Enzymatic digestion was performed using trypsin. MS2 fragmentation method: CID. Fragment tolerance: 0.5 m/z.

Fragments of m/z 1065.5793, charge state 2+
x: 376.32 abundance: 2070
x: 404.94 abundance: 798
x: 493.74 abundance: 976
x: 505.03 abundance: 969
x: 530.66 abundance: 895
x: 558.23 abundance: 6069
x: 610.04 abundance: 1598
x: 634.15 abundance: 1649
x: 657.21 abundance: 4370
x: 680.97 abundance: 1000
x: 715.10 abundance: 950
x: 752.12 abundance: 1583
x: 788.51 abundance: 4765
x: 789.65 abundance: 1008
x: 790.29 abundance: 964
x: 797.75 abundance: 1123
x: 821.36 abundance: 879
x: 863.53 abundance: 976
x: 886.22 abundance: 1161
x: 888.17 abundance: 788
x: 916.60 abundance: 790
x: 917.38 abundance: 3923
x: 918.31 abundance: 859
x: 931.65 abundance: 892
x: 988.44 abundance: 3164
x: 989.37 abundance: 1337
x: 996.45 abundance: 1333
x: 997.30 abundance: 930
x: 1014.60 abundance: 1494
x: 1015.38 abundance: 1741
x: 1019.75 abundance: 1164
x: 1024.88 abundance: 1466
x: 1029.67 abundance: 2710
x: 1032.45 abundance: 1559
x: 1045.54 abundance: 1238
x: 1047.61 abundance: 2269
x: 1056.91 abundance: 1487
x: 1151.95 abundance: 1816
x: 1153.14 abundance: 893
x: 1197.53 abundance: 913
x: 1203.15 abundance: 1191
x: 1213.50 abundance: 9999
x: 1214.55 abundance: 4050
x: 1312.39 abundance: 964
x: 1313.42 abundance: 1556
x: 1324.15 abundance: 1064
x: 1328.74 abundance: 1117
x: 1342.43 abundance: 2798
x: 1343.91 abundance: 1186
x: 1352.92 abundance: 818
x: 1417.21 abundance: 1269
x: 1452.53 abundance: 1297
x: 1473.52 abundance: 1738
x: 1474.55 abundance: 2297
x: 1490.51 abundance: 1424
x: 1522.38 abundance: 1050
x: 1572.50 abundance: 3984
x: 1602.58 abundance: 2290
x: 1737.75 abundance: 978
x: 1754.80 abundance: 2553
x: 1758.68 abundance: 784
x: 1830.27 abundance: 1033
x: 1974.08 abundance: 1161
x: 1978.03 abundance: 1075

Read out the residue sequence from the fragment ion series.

The neutral mass of the precursor (m/z 1065.5793, 2+) is 2129.144 Da.

From a start of water plus a proton (19.018), the y ions read from the C-terminal end:
y1 376.32: +357.30 = K(+229.16)
y2 505.03: +128.71 = E
y3 634.15: +129.12 = E
y(n) 931.65: +297.50 = a gap that fits C(+57.02) + H (order open)
y(n) 1045.54: +113.89 = N
y(n) 1213.50: +167.96 = a gap that fits A + P (order open)
y(n) 1342.43: +128.93 = E
y(n) 1473.52: +131.09 = M
y(n) 1572.50: +98.98 = V
y(n) 1758.68: +186.18 = a gap that fits W, or A + D, or E + G, or S + V (order open)
Gap between the last y ion and the whole peptide (MH+): 371.47 = maybe A + A, after taking off the terminal +229.16

b ions, from the N-terminus, starting at a proton (1.007):
b(n) 558.23: +557.22 = an unread stretch
b(n) 657.21: +98.98 = V
b(n) 788.51: +131.30 = M
b(n) 917.38: +128.87 = E
b(n) 1014.60: +97.22 = P
b(n) 1312.39: +297.79 = an unread stretch
b(n) 1754.80: +442.41 = an unread stretch
Delta mass, final b ion to full peptide (MH+ minus water): 357.34 = K(+229.16)

Given the precursor mass, the b ion at 1014.60 and the y ion at 1045.54 break bonds that are 71.02 apart: A
Given the precursor mass, the b ion at 1312.39 and the y ion at 931.65 break bonds that are 112.88 apart: L/I
Given the precursor mass, the b ion at 1312.39 and the y ion at 634.15 break bonds that are 184.62 apart: a gap that fits A + L/I, or A + N, or G + Q (order open)

From these steps alone: {371.47}{186.18}VMEPANL{184.62}EEK[TMT6plex]. I and L are not distinguished.

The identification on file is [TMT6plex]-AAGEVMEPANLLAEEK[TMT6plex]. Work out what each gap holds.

[TMT6plex]-AA accounts for the 371.47 gap (calc. 371.237).
GE accounts for the 186.18 gap (calc. 186.064).
LA accounts for the 184.62 gap (calc. 184.121).
Whole peptide: calculated 2129.144 Da, measured 2129.144.

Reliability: 99%
Peaks accounted for: {"376.32": "y1", "505.03": "y2", "558.23": "b4", "634.15": "y3", "657.21": "b5", "788.51": "b6", "789.65": "b6 M+1", "917.38": "b7", "918.31": "b7 M+1", "931.65": "y6", "996.45": "b8-H2O", "997.30": "b8-H2O M+1", "1014.60": "b8", "1045.54": "y7", "1213.50": "y9", "1214.55": "y9 M+1", "1312.39": "b11", "1342.43": "y10", "1473.52": "y11", "1572.50": "y12", "1737.75": "b15-NH3", "1754.80": "b15", "1758.68": "y14"}